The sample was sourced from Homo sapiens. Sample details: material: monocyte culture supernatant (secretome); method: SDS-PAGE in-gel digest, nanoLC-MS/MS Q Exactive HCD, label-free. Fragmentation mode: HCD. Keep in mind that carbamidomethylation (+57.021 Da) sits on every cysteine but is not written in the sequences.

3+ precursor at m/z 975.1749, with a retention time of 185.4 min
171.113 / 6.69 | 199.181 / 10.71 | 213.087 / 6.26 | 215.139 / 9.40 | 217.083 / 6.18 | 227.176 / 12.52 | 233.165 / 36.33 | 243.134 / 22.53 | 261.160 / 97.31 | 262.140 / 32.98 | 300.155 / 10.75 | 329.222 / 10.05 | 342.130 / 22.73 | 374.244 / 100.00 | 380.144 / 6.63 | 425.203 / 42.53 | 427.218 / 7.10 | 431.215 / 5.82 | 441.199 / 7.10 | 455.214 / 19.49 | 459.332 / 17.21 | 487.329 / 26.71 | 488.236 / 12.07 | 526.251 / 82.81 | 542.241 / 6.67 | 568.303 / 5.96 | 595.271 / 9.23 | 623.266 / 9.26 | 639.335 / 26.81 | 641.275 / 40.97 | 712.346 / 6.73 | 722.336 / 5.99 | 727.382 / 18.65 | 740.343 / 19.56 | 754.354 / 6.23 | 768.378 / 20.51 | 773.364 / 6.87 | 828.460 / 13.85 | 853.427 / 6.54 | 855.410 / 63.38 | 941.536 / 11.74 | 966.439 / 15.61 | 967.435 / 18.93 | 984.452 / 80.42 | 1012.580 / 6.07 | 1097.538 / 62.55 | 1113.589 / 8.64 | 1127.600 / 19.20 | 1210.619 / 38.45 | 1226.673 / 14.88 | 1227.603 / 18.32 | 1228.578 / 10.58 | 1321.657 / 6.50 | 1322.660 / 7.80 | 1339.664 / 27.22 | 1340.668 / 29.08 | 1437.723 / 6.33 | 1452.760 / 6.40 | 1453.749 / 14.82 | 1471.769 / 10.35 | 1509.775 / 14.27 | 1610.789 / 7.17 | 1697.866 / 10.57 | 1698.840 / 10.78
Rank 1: FLLLPDEIADVSTGLELLESEITYDK
Probability correct: 99%
Modifications: none | Chemical formula: C133H211N27O46 | Calculated monoisotopic mass: 2922.5002 Da | Mass error: +0.9 ppm | Share of listed intensity explained: 83% | Cleavages seen: 19 of 25 | From protein: Plasminogen activator inhibitor 2 (SERPINB2, P05120) | Order taken from the database: F1-L2, P5-I8, S12-T13, D25-K26
Annotation: 262.140 -> y2, 425.203 -> y3, 526.251 -> y4, 639.335 -> y5, 768.378 -> y6, 855.410 -> y7, 984.452 -> y8, 1097.538 -> y9, 1210.619 -> y10, 1339.664 -> y11, 1452.760 -> y12, 1509.775 -> y13, 261.160 -> b2, 374.244 -> b3, 487.329 -> b4, 941.536 -> b8, 1012.580 -> b9, 1127.600 -> b10, 1226.673 -> b11, 1471.769 -> b14, 966.439 -> y8-H2O, 967.435 -> y8-NH3, 1321.657 -> y11-H2O, 1453.749 -> b14-H2O, 233.165 -> a2, 459.332 -> a4, 171.113 -> int. GL, 199.181 -> int. LL-CO, 213.087 -> int. PD, 215.139 -> int. IT, 217.083 -> int. ES, 227.176 -> int. LL, 243.134 -> int. EI, 300.155 -> int. IAD, 342.130 -> int. PDE, 380.144 -> int. TYD, 431.215 -> int. SEIT, 455.214 -> int. LPDE, 641.275 -> int. PDEIAD, 1322.660 -> y11-H2O 13C, 1340.668 -> y11 13C